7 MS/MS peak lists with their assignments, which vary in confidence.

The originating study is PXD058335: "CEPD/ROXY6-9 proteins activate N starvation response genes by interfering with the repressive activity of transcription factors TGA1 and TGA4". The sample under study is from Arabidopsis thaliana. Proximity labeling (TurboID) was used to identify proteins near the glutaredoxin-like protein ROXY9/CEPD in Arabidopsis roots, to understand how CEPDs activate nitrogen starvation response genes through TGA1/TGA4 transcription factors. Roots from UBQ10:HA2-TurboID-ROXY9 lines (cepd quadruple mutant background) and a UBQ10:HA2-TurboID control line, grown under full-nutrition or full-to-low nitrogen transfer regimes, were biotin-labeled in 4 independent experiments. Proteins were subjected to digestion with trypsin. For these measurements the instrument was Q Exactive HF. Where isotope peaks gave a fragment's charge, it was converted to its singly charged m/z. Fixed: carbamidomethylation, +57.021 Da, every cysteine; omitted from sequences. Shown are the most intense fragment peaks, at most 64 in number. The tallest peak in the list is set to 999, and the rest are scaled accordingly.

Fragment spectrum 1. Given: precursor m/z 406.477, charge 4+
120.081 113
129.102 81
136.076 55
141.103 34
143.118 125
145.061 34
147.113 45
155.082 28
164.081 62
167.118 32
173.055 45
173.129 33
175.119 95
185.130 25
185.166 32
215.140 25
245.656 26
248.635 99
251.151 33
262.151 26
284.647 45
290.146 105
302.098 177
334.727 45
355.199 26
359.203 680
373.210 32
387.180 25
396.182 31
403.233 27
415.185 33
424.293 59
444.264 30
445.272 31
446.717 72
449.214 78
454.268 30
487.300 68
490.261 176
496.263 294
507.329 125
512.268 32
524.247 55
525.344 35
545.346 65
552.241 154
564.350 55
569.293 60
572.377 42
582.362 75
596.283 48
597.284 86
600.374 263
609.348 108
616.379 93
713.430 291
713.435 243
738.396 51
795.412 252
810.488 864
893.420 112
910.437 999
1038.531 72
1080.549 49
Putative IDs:
1. KVLTTGIN[Deamidated]GELHPSR | 99%
Elemental formula: C70H119N21O23
Assigned peaks: 175.119 is y_1 | 262.151 is y_2 | 359.203 is y_3 | 496.263 is y_4 | 248.635 is y_4^2 | 609.348 is y_5 | 738.396 is y_6 | 795.412 is y_7 | 910.437 is y_8 | 512.268 is y_9^2 | 1080.549 is y_10 | 600.374 is b_6 | 893.420 is y_8-17 | 446.717 is y_8-18^2 | 424.293 is b_4-18 | 525.344 is b_5-18 | 582.362 is b_6-18 | 572.377 is a_6 | 145.061 is internal-N[Deamidated]G-28 | 173.055 is internal-N[Deamidated]G | 215.140 is internal-LT | 251.151 is internal-LH | 302.098 is internal-N[Deamidated]GE | 373.210 is internal-LTTG | 415.185 is internal-IN[Deamidated]GE

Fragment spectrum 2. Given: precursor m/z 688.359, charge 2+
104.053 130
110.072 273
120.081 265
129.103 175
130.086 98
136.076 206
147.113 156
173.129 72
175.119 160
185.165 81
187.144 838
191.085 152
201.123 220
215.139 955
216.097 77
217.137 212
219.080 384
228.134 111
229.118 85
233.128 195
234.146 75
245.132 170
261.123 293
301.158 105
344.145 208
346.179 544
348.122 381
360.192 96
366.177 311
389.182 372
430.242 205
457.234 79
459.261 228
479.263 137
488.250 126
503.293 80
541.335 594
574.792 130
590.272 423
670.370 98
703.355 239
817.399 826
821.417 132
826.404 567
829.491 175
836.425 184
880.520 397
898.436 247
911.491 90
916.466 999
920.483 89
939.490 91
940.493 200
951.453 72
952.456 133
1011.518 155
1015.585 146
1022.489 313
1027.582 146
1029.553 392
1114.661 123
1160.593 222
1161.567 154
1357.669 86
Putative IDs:
1. TLMIVNICPSAR as its M+1 isotope | 90%
Elemental formula: C58H103N17O17S2
Assigned peaks: 175.119 is y_1 | 430.242 is y_4 | 590.272 is y_5 | 703.355 is y_6 | 817.399 is y_7 | 916.466 is y_8 | 1029.553 is y_9 | 1160.593 is y_10 | 215.139 is b_2 | 346.179 is b_3 | 459.261 is b_4 | 187.144 is a_2 | 104.053 is M immonium

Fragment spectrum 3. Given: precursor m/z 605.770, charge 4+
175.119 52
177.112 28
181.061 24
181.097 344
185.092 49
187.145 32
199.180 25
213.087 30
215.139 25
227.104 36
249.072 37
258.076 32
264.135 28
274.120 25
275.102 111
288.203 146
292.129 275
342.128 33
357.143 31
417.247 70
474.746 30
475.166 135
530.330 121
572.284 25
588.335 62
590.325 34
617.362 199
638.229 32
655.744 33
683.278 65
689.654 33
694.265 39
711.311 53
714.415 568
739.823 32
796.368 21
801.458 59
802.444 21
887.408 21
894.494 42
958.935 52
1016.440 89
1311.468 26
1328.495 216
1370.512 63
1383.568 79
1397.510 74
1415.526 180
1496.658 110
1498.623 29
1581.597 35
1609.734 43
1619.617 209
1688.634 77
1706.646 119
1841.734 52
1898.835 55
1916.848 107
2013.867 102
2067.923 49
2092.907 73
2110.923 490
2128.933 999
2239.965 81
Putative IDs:
1. YQPDGSYLIEEGNDSPSLELR and a calcium ion in place of two protons (+37.947 Da), position not fixed by the fragments | 90%
Assigned peaks: 175.119 is y_1 | 288.203 is y_2 | 417.247 is y_3 | 530.330 is y_4 | 617.362 is y_5 | 714.415 is y_6 | 1383.568 is y_12 | 1496.658 is y_13 | 1609.734 is y_14 | 1916.848 is y_17 | 958.935 is y_17^2 | 1016.440 is y_18^2 | 2128.933 is y_19 | 292.129 is b_2 | 1619.617 is b_14 | 1706.646 is b_15 | 683.278 is y_12-18^2 | 739.823 is y_13-18^2 | 796.368 is y_14-18^2 | 1898.835 is y_17-18 | 2013.867 is y_18-18 | 2110.923 is y_19-18 | 2239.965 is y_20-17 | 274.120 is b_2-18 | 275.102 is b_2-17 | 1688.634 is b_15-18 | 264.135 is a_2 | 185.092 is internal-SP | 213.087 is internal-PD | 357.143 is internal-PDGS

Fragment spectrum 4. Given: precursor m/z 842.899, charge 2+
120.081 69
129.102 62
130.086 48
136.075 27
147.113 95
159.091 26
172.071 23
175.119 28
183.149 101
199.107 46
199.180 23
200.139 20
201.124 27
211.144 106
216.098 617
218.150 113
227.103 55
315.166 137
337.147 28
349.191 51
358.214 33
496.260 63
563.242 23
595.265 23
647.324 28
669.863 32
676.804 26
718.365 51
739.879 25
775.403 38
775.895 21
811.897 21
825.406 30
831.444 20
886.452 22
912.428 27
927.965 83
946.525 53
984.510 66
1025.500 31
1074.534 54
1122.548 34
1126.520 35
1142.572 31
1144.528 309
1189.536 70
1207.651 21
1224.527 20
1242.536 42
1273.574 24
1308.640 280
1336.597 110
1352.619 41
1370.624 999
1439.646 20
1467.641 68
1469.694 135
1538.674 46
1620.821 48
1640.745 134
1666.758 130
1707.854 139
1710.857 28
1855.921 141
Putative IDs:
1. TNVPEPAELSEFMAK with a sodium ion in place of a proton (+21.982 Da) (unlocalised) | 90%
Assigned peaks: 147.113 is y_1 | 218.150 is y_2 | 349.191 is y_3 | 496.260 is y_4 | 1025.500 is y_9 | 1122.548 is y_10 | 1273.574 is y_11 | 1370.624 is y_12 | 1469.694 is y_13 | 216.098 is b_2 | 315.166 is b_3 | 563.242 is b_5 | 1189.536 is b_11 | 1336.597 is b_12 | 1467.641 is b_13 | 1538.674 is b_14 | 129.102 is y_1-18 | 130.086 is y_1-17 | 200.139 is y_2-18 | 201.124 is y_2-17 | 1352.619 is y_12-18 | 676.804 is y_12-18^2 | 1439.646 is a_13 | 120.081 is F immonium

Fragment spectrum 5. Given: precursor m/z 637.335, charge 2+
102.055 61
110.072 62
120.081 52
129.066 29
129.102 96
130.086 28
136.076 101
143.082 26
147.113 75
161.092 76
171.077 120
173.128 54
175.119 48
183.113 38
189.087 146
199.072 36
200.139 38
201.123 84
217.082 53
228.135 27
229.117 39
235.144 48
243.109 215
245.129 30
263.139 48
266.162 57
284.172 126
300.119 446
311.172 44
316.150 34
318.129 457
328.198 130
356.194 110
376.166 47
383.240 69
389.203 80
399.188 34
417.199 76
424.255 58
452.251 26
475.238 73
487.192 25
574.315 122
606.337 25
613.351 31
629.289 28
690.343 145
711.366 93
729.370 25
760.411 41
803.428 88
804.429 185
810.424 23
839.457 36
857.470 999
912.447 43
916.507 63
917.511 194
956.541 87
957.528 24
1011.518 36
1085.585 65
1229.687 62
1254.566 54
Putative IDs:
1. TSEVPFMVVHK | 99%
Elemental formula: C58H92N14O16S
Assigned peaks: 147.113 is y_1 | 284.172 is y_2 | 383.240 is y_3 | 613.351 is y_5 | 760.411 is y_6 | 857.470 is y_7 | 956.541 is y_8 | 1085.585 is y_9 | 189.087 is b_2 | 318.129 is b_3 | 417.199 is b_4 | 129.102 is y_1-18 | 130.086 is y_1-17 | 266.162 is y_2-18 | 171.077 is b_2-18 | 300.119 is b_3-18 | 399.188 is b_4-18 | 161.092 is a_2 | 389.203 is a_4 | 199.072 is internal-SE-18 | 201.123 is internal-EV-28 | 217.082 is internal-SE | 229.117 is internal-EV | 245.129 is internal-PF | 316.150 is internal-SEV | 376.166 is internal-PFM | 475.238 is internal-VPFM | 711.366 is internal-PFMVVH | 102.055 is E immonium | 110.072 is H immonium | 120.081 is F immonium

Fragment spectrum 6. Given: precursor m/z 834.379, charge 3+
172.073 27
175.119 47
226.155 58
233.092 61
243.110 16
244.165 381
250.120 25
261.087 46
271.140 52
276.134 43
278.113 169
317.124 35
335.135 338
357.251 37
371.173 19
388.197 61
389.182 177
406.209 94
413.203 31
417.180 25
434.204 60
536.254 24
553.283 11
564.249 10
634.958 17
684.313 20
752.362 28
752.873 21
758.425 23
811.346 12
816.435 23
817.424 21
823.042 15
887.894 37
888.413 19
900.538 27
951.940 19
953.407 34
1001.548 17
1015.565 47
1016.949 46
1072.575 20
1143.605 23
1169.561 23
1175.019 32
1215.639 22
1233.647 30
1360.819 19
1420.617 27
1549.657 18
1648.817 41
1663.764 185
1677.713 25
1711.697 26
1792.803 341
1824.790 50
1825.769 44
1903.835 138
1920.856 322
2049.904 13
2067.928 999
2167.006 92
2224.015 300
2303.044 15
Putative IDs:
1. YNGVFQECCQAEDK[Methyl]GACLLPK | 80%
2. YNGVFQECCQAE[Methyl]DKGACLLPK | 5%
3. something unlisted | 15%
The doubt is over which residue is modified.
Assigned peaks, taking the likeliest candidate: 244.165 is y_2 | 357.251 is y_3 | 758.425 is y_7 | 900.538 is y_8 | 1015.565 is y_9 | 1215.639 is y_11 | 752.362 is y_13^2 | 1663.764 is y_14 | 1792.803 is y_15 | 1920.856 is y_16 | 2067.928 is y_17 | 2167.006 is y_18 | 2224.015 is y_19 | 278.113 is b_2 | 335.135 is b_3 | 434.204 is b_4 | 226.155 is y_2-18 | 887.894 is y_15-18^2 | 1903.835 is y_16-17 | 951.940 is y_16-18^2 | 2049.904 is y_17-18 | 261.087 is b_2-17 | 317.124 is b_3-18 | 417.180 is b_4-17 | 564.249 is b_5-17 | 250.120 is a_2 | 406.209 is a_4 | 172.073 is internal-NG | 271.140 is internal-NGV | 276.134 is internal-FQ

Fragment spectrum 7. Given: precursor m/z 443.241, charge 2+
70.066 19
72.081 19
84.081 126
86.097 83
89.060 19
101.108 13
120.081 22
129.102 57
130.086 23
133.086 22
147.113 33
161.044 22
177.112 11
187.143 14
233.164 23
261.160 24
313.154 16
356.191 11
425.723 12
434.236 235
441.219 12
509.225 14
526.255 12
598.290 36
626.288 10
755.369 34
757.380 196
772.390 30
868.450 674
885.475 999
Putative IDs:
1. LFVDILK plus a calcium ion in place of two protons (+37.947 Da), site not determined | 75%
2. something unlisted | 25%
Assigned peaks: 147.113 is y_1 | 526.255 is y_4 | 772.390 is y_6 | 261.160 is b_2 | 626.288 is b_5 | 129.102 is y_1-18 | 130.086 is y_1-17 | 509.225 is y_4-17 | 755.369 is y_6-17 | 233.164 is a_2 | 598.290 is a_5 | 434.236 is prec-18^2 | 885.475 is prec | 72.081 is V immonium | 84.081 is K-17 immonium | 86.097 is L/I immonium | 101.108 is K immonium | 120.081 is F immonium